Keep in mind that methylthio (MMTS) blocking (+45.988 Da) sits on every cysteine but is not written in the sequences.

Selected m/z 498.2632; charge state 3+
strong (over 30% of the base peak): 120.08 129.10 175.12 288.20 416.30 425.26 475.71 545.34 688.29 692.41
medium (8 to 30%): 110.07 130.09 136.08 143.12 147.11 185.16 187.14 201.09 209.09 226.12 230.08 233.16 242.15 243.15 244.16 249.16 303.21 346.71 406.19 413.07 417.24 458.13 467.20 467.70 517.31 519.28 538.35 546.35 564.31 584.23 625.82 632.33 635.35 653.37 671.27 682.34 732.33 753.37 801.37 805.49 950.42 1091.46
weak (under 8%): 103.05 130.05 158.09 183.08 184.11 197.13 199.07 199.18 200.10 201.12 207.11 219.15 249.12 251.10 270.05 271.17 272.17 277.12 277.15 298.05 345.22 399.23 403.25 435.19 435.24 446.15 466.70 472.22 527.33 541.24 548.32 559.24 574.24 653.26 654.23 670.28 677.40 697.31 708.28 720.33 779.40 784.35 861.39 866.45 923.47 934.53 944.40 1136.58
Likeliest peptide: NKNDSELFELRK (confidence 0.99)
Molecular formula: C64H105N19O22
Theoretical neutral mass: 1491.7682 Da
Precursor error: -0.3 ppm
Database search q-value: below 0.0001
Source protein: Flavin carrier protein 2 (FLC2, P39719)
Protein's organism: Saccharomyces cerevisiae
Order not shown by the fragments: N1-K2
Fragment annotation: 120.08 is F immonium, 129.10 is y1-H2O+, 130.09 is y1-NH3+, 147.11 is y1+, 226.12 is b2-NH3+, 243.15 is b2+, 303.21 is y2+, 346.71 is y5++, 399.23 is int ELR, 403.25 is y6++, 416.30 is y3+, 446.15 is int NDSE, 472.22 is b4+, 527.33 is y4-H2O+, 541.24 is b5-H2O+, 545.34 is y4+, 559.24 is b5+, 625.82 is y10++, 670.28 is b6-H2O+, 671.27 is b6-NH3+, 688.29 is b6+, 692.41 is y5+, 784.35 is b7-NH3+, 801.37 is b7+, 805.49 is y6+, 934.53 is y7+, 1136.58 is y9+
Probable second peptide in the scan: GALAYIGSDK, charge 2, m/z 497.76; its peaks: 242.15 is b3+, 406.19 is y4+, 519.28 is y5+, 682.34 is y6+, 753.37 is y7+

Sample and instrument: Taxonomy: Saccharomyces cerevisiae. Sample details: material: whole cell lysate, affinity pulldown eluate; medium: YPD; time: mid-exponential phase. Digested with trypsin. The mass spectrometer was Q Exactive.